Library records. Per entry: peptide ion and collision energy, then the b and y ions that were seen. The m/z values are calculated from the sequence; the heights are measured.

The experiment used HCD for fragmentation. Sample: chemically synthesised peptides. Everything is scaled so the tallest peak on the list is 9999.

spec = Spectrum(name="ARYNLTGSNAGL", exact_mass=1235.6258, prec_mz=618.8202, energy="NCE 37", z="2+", mz=[132.102, 189.123, 228.146, 260.160, 360.195, 388.706, 391.209, 432.222, 461.235, 489.244, 505.252, 518.257, 524.762, 618.336, 719.383, 732.389, 776.405, 846.432, 863.437, 977.480, 1048.517, 1105.538], intensity=[7797, 8700, 1500, 1500, 1100, 600, 700, 300, 200, 500, 5000, 200, 4399, 7797, 5898, 600, 4599, 1400, 4699, 9999, 1800, 3200], annotation=["y1", "y2", "b2", "y3", "b6^2", "b7^2", "b3", "b8^2", "y5", "b9^2", "b4", "y6", "b10^2", "b5", "b6", "y8", "b7", "y9", "b8", "b9", "b10", "b11"])

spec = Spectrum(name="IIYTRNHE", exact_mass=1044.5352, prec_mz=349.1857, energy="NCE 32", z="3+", mz=[148.060, 227.175, 285.119, 328.659, 399.162, 410.191, 466.733, 555.263, 656.311, 819.374], intensity=[1800, 200, 1899, 1200, 1200, 3798, 1200, 1700, 9999, 8398], annotation=["y1", "b2", "y2", "y5^2", "y3", "y6^2", "y7^2", "y4", "y5", "y6"])

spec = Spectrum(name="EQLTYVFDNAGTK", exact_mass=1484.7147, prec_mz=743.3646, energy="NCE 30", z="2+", mz=[147.113, 258.108, 305.182, 371.193, 376.219, 472.240, 490.262, 605.289, 635.304, 734.372, 752.357, 851.426, 1014.489, 1115.537, 1228.621], intensity=[400, 7699, 1100, 2099, 900, 600, 2600, 2800, 400, 700, 9999, 9398, 7797, 7001, 4899], annotation=["y1", "b2", "y3", "b3", "y4", "b4", "y5", "y6", "b5", "b6", "y7", "y8", "y9", "y10", "y11"])

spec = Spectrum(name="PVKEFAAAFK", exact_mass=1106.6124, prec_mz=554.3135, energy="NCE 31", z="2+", mz=[147.113, 197.128, 254.150, 294.181, 325.223, 365.218, 407.727, 436.255, 454.266, 456.253, 505.787, 507.293, 601.334, 654.361, 672.372, 743.409, 783.404, 814.446, 911.499, 961.514, 1010.567], intensity=[1899, 4399, 200, 1999, 800, 900, 400, 1100, 1200, 5800, 2199, 1100, 300, 2900, 500, 600, 5698, 1300, 9999, 700, 1899], annotation=["y1", "b2", "y5^2", "y2", "b3", "y3", "b8^2", "y4", "b4", "y8^2", "y9^2", "y5", "b5", "y6", "b6", "b7", "y7", "b8", "y8", "b9", "y9"])

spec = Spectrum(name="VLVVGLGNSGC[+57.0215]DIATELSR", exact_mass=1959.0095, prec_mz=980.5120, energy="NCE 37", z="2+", mz=[175.119, 213.160, 262.151, 312.228, 375.235, 411.297, 468.318, 504.278, 605.325, 676.362, 789.446, 904.473, 1064.504, 1121.526, 1208.558, 1322.600, 1379.622, 1492.706, 1549.728, 1648.796, 1747.864], intensity=[1300, 9999, 1000, 3100, 1600, 100, 400, 800, 1300, 2600, 3300, 1000, 600, 1700, 1500, 900, 3000, 600, 2099, 600, 200], annotation=["y1", "b2", "y2", "b3", "y3", "b4", "b5", "y4", "y5", "y6", "y7", "y8", "y9", "y10", "y11", "y12", "y13", "y14", "y15", "y16", "y17"])

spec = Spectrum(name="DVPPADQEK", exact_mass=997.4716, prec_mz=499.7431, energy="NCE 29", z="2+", mz=[215.103, 344.169, 392.695, 590.278, 687.331, 784.384], intensity=[400, 500, 9999, 100, 1300, 1700], annotation=["b2", "y6^2", "y7^2", "y5", "y6", "y7"])

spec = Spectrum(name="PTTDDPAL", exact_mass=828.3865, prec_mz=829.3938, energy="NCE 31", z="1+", mz=[199.108, 300.155, 300.192, 415.182, 530.209, 698.299], intensity=[2099, 400, 4299, 2099, 9999, 1200], annotation=["b2", "b3", "y3", "b4", "b5", "b7"])

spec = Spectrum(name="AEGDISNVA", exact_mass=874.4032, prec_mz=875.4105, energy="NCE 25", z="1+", mz=[189.123, 201.087, 258.108, 303.166, 373.135, 390.198, 486.219, 503.282, 573.251, 675.331, 687.294, 786.363], intensity=[200, 300, 200, 100, 1899, 800, 2300, 400, 1400, 200, 2199, 9999], annotation=["y2", "b2", "b3", "y3", "b4", "y4", "b5", "y5", "b6", "y7", "b7", "b8"])

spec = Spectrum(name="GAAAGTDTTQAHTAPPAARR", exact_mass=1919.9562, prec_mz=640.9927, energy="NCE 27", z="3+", mz=[129.066, 175.119, 200.103, 271.140, 328.162, 334.204, 420.246, 488.775, 588.323, 638.847, 689.371, 746.884, 797.408, 825.919, 861.438, 896.956], intensity=[700, 100, 2500, 1300, 300, 300, 100, 100, 200, 400, 1200, 1999, 2600, 9999, 4199, 1400], annotation=["b2", "y1", "b3", "b4", "b5", "y6^2", "y8^2", "y9^2", "y11^2", "y12^2", "y13^2", "y14^2", "y15^2", "y16^2", "y17^2", "y18^2"])